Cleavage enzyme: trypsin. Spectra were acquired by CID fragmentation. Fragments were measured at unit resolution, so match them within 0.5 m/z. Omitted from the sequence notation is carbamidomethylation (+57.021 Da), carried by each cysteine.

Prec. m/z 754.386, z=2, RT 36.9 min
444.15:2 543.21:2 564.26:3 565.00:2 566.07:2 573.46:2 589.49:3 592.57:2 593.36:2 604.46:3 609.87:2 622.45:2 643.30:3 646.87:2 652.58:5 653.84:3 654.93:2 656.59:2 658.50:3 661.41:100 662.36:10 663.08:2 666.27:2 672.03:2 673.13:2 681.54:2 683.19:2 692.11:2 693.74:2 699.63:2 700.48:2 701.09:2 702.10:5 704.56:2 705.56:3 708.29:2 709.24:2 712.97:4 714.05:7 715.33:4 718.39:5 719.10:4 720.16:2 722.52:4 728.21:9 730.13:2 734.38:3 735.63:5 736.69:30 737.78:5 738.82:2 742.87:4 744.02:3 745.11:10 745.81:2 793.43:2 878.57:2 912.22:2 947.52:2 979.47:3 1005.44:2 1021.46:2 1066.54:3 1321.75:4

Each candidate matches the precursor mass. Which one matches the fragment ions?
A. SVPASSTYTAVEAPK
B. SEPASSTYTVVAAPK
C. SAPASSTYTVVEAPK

A - SVPASSTYTAVEAPK.

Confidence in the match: 0.99
Interpreted peaks:
y5	543.21
y13++	661.41
y7	715.33
prec-H2O++	745.11
b8	793.43
y8	878.57
y9	979.47
y10	1066.54
y13	1321.75